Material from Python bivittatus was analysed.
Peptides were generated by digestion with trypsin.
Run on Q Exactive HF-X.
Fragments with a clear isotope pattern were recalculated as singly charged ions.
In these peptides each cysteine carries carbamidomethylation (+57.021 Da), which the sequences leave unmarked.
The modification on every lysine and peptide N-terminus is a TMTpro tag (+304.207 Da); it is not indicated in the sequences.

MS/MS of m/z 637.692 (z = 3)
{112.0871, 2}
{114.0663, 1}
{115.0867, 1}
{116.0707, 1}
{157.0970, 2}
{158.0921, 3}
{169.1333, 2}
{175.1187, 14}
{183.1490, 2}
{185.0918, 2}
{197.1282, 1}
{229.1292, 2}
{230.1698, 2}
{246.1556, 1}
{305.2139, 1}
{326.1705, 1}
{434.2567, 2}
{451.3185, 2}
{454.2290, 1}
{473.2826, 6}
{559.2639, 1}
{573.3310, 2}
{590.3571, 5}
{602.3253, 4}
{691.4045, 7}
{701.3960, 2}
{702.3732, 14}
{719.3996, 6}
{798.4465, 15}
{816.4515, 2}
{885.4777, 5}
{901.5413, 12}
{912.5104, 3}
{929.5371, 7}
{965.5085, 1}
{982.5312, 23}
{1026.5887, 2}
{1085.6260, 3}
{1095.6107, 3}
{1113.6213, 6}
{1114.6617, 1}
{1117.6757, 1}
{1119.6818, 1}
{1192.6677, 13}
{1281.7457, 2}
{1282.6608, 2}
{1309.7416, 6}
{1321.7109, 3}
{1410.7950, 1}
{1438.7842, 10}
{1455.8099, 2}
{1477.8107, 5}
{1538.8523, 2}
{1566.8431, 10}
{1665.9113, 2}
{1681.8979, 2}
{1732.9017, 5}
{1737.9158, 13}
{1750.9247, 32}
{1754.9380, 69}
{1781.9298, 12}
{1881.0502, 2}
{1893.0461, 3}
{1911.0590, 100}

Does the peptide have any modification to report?
Modifications to report: none.

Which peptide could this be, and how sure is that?
EREPLPSPVEQVAR, high

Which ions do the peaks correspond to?
175.1187  y1
246.1556  y2
473.2826  y4
602.3253  y5
701.3960  y6
798.4465  y7
885.4777  y8
982.5312  y9
1095.6107  y10
1192.6677  y11
1321.7109  y12
1477.8107  y13
434.2567  b1
590.3571  b2
719.3996  b3
816.4515  b4
929.5371  b5
1026.5887  b6
1113.6213  b7
1309.7416  b9
1438.7842  b10
1566.8431  b11
1665.9113  b12
158.0921  y1-NH3
229.1292  y2-NH3
965.5085  y9-NH3
573.3310  b2-NH3
702.3732  b3-NH3
912.5104  b5-NH3
691.4045  a3
901.5413  a5
1085.6260  a7
1281.7457  a9
1410.7950  a10
1538.8523  a11
1911.0590  precursor
326.1705  internal PVE
454.2290  internal PVEQ
112.0871  R-NH3 immonium
305.2139  intact tag

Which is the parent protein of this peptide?
Titin (TTN, A0A9F5I8Y1), residues 441 to 454.

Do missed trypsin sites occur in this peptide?
1 skipped, after R2.